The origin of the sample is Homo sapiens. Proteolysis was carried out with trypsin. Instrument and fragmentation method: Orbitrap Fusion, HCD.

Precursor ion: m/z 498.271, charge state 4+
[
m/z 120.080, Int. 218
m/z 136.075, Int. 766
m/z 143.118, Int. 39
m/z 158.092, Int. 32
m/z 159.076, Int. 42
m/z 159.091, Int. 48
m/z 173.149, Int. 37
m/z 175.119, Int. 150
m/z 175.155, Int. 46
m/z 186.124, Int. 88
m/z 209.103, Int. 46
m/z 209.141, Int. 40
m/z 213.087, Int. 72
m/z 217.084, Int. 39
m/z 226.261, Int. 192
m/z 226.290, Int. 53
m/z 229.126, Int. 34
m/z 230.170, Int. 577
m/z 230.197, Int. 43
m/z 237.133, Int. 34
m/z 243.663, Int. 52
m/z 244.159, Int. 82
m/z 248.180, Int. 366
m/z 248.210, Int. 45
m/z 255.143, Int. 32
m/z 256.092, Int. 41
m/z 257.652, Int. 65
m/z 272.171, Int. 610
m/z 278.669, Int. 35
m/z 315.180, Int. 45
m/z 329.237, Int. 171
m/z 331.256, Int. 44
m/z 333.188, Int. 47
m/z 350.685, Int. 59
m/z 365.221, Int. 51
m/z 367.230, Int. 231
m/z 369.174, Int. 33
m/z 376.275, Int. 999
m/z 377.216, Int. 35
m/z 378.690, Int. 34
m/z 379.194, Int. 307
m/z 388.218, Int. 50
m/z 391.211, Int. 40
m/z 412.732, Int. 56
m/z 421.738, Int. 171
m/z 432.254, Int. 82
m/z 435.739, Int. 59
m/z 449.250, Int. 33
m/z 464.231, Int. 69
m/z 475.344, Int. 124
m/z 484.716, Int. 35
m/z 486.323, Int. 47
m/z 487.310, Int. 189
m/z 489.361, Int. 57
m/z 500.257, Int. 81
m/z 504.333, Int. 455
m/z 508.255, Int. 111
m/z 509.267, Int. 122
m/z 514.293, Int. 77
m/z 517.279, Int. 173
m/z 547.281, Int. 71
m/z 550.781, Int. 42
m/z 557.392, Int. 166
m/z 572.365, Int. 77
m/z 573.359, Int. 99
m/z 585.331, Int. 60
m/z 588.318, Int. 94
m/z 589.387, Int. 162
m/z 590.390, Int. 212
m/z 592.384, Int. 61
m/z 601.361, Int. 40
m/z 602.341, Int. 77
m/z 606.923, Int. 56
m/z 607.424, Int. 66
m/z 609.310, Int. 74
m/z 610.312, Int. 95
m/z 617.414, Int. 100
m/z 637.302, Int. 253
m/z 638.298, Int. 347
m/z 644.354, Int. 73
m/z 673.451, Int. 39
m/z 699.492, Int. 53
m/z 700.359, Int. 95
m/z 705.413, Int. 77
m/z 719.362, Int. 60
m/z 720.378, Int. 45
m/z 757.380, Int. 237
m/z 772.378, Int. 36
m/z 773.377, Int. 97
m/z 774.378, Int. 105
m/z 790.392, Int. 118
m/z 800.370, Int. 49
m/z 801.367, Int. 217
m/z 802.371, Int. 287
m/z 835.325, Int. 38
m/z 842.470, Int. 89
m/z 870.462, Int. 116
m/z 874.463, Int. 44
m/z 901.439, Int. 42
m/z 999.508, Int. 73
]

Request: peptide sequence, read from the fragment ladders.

The precursor appears at m/z 498.271 with charge 4+; its neutral mass is 1989.055 Da.

Stepping through the y ions from the C-terminus, beginning from water plus a proton (19.018):
y1 376.275: +357.257 = K(+229.16)
y2 504.333: +128.058 = Q
y3 617.414: +113.081 = L/I
From the last y ion up to MH+: 1372.65 = a stretch of undetermined residues

Beginning at a proton (1.007), read the b ions from the N-terminus:
b1 367.230: +366.223 = H with the terminal +229.16
b2 514.293: +147.063 = F
b3 585.331: +71.038 = A
b4 700.359: +115.028 = D
b5 757.380: +57.021 = G
b6 870.462: +113.082 = L/I
b7 999.508: +129.046 = E

Across the two ladders, b 999.508 to the complement of y 617.414: 374.15 = a stretch of undetermined residues

Result: (+229.16)-HFADGLE[374.15]LQK(+229.16), incomplete where a mass is shown. Read L as L or I.

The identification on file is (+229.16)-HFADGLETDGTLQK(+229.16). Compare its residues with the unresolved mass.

TDGT weighs 374.144, for the gap of 374.15.
Whole peptide: calculated 1989.057 Da, measured 1989.055.

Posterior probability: 99%
Peak annotations: y1 (376.275) | whole tag (230.170) | y2 (504.333) | b5++ (379.194) | b5 (757.380) | b1 (367.230) | Imm-F (120.080) | y2-NH3 (487.310) | b6 (870.462) | y3 (617.414) | b4 (700.359) | a6 (842.470) | y2-NH3++ (244.159) | b7++ (500.257) | b2 (514.293) | b7 (999.508) | b2++ (257.652) | b3 (585.331) | b6++ (435.739) | b4++ (350.685) | y2-H2O (486.323) | b8++ (550.781)